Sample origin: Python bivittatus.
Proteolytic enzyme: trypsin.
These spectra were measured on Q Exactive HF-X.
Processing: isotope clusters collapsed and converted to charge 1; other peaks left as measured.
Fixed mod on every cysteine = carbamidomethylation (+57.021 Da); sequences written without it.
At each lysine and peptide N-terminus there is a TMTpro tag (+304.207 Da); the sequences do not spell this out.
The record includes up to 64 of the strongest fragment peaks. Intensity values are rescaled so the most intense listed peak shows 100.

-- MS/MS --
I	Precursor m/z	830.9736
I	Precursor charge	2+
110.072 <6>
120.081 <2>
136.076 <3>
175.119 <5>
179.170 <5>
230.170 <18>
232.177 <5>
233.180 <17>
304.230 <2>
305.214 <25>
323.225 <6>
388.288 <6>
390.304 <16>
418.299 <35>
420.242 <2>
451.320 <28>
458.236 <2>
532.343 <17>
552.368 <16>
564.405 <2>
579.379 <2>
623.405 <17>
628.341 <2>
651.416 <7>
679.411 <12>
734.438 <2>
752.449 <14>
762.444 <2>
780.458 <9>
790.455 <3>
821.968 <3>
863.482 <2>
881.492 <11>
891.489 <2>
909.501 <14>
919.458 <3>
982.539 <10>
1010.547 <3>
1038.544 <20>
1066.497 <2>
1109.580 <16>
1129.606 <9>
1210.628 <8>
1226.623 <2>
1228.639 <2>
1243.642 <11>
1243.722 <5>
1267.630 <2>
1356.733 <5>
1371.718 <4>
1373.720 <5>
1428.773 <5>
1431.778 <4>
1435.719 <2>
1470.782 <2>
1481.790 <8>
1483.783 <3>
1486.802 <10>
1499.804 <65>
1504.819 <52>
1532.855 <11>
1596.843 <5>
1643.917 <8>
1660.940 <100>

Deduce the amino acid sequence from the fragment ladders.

Converting the precursor at m/z 830.9736 (2+) to neutral mass gives 1659.933 Da.

y series read C-terminus first; origin at water plus a proton (19.018):
y1 451.320: +432.302 = K(+304.21)
y2 552.368: +101.048 = T
y3 623.405: +71.037 = A
y4 752.449: +129.044 = E
y5 881.492: +129.043 = E
y6 982.539: +101.047 = T
y7 1129.606: +147.067 = F
y8 1243.642: +114.036 = N
Subtract the last y ion from the whole peptide (MH+): 417.30 = L/I with the terminal +304.21

In the b series, reading runs from the N-terminus and begins at a proton (1.007):
b1 418.299: +417.292 = L/I with the terminal +304.21
b2 532.343: +114.044 = N
b3 679.411: +147.068 = F
b4 780.458: +101.047 = T
b5 909.501: +129.043 = E
b6 1038.544: +129.043 = E
b7 1109.580: +71.036 = A
b8 1210.628: +101.048 = T
Going from the last b ion to the whole peptide (MH+ minus water): 432.30 = K(+304.21)

Matched to LNFTEEATK, 1659.933 Da calc. The ladders do not distinguish L from I.

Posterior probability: 99%
Labelled peaks:
- precursor, 1660.94
- b1, 418.30
- y1, 451.32
- cleaved tag, 305.21
- b6, 1038.54
- y3, 623.41
- b2, 532.34
- b7, 1109.58
- y2, 552.37
- a1, 390.30
- b5, 909.50
- y4, 752.45
- b3, 679.41
- y8, 1243.64
- y5, 881.49
- y6, 982.54
- y7, 1129.61
- b4, 780.46
- b8, 1210.63
- a3, 651.42
- a6, 1010.55
- precursor-H2O²⁺, 821.97
- y8-NH3, 1226.62
- imm. F, 120.08
- y5-H2O, 863.48
- b5-H2O, 891.49
- y4-H2O, 734.44
- b4-H2O, 762.44